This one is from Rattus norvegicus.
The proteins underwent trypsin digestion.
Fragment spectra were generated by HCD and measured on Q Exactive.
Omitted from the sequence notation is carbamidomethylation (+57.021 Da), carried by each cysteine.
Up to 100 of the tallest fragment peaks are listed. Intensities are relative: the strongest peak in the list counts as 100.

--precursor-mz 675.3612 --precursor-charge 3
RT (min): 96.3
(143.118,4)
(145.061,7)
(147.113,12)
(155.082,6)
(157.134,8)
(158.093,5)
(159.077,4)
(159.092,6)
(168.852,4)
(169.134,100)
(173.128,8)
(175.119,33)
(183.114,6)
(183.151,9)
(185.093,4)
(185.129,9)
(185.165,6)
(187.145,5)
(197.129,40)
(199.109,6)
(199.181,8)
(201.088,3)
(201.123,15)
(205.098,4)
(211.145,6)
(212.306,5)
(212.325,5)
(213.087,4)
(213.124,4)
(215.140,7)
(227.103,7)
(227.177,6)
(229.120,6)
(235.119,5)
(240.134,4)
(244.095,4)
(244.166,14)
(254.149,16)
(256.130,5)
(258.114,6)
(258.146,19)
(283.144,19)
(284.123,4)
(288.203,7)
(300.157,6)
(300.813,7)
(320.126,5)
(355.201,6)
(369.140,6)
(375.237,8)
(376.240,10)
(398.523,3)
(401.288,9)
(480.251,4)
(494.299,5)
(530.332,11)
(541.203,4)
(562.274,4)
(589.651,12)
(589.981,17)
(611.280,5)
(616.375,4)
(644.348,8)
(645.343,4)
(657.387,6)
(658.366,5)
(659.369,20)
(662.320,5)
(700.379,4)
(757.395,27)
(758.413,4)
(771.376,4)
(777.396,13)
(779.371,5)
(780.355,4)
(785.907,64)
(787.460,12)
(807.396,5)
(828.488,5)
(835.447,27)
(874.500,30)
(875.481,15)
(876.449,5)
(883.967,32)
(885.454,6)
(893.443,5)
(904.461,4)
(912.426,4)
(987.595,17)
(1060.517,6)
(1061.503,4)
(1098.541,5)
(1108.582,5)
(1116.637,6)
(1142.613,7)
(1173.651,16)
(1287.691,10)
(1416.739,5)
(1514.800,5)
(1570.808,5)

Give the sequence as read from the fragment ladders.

The precursor has m/z 675.3612 and charge 3+, which gives a neutral mass of 2023.062 Da.

y series, C-terminal end first, starting from the mass of water plus a proton (19.018):
y1 175.119: +156.101 = R
y2 288.203: +113.084 = L/I
y3 401.288: +113.085 = L/I
y4 530.332: +129.044 = E
y5 659.369: +129.037 = E
y6 787.460: +128.091 = K
y7 874.500: +87.040 = S
y8 987.595: +113.095 = L/I
y9 1116.637: +129.042 = E
y10 1173.651: +57.014 = G
y11 1287.691: +114.040 = N
y12 1416.739: +129.048 = E
y14 1570.808: +154.069 = possibly G + P (order not shown)
Intact peptide (MH+) less the final y ion: 453.26 = an unread stretch

Start at 1.007 (a proton) and follow the b series from the N-terminus:
b2 145.061: +144.054 = possibly G + S (order not shown)
b3 258.146: +113.085 = L/I
b4 355.201: +97.055 = P

Across the two ladders, b 355.201 to the complement of y 1570.808: 99.07 = V

Combined: [144.054 Da]LPV[154.069 Da]ENGELSKEELLR. These steps give only the mass of each gap. Read L as L or I.

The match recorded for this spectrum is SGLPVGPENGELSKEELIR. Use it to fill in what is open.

The gap of 144.054 is SG, calculated 144.053.
The gap of 154.069 is GP, calculated 154.074.
The peptide's calculated mass is 2023.059 Da.

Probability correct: 0.99
Peak labels:
145.061,b2
158.093,y1-NH3
175.119,y1
240.134,b3-H2O
254.149,int(PVG)
258.146,b3
284.123,int(GPE)
288.203,y2
300.157,int(GEL)
355.201,b4
401.288,y3
494.299,y8++
530.332,y4
589.651,y16+++
589.981,y16+++ isotope
644.348,y11++
659.369,y5
757.395,y13++
777.396,y14-NH3++
785.907,y14++
787.460,y6
835.447,y15++
874.500,y7
883.967,y16++
987.595,y8
1116.637,y9
1173.651,y10
1287.691,y11
1416.739,y12
1570.808,y14